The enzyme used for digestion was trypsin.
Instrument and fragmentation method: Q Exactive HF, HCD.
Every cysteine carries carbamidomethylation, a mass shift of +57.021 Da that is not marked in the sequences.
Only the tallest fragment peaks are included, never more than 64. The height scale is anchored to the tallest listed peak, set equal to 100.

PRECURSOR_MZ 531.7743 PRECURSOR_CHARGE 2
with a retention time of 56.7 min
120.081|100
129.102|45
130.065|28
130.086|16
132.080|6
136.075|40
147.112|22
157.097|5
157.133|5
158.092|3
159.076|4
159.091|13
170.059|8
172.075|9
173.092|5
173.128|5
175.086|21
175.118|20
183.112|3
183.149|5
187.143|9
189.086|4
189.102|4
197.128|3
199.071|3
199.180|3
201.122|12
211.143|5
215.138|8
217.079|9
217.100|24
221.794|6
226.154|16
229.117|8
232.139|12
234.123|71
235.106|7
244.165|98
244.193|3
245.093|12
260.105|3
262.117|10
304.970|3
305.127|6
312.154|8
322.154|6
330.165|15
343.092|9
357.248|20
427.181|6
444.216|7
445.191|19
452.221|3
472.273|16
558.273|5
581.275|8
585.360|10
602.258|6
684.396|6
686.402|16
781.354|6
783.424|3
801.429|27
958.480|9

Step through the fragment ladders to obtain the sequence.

For the precursor at m/z 531.7743 in charge state 2+, the neutral mass is 1061.534 Da.

y-ion series, C-terminus onward, starting at 19.018 (water plus a proton):
y1 147.112: +128.094 = K
y2 244.165: +97.053 = P
y3 357.248: +113.083 = L/I
y4 472.273: +115.025 = D
y5 585.360: +113.087 = L/I
y6 686.402: +101.042 = T
y7 801.429: +115.027 = D
The last y ion falls 261.11 short of MH+, which corresponds to a gap that could be F + N

Together the steps give [261.11 Da]DTLDLPK, with each open stretch written as its mass. L stands for leucine or isoleucine, which have the same mass.

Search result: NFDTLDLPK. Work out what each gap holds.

NF weighs 261.111, for the gap of 261.11.
The peptide's calculated mass is 1061.539 Da.

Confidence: confident, 99%
Fragment matches: y1 147.112, y2 244.165, y3 357.248, y4 472.273, y5 585.360, y6 686.402, y7 801.429, b2 262.117, y1-H2O 129.102, y1-NH3 130.086, y2-H2O 226.154, y7-H2O 783.424, b2-NH3 245.093, a2 234.123, internal-LP-CO 183.149, internal-TL-CO 187.143, internal-DT-CO 189.086, internal-TL-H2O 197.128, internal-DT-H2O 199.071, internal-LD-CO 201.122, internal-LP 211.143, internal-TL 215.138, internal-DT 217.079, internal-LD 229.117, internal-DTL-H2O 312.154, internal-DTL 330.165, internal-DTLD 445.191, immonium F 120.081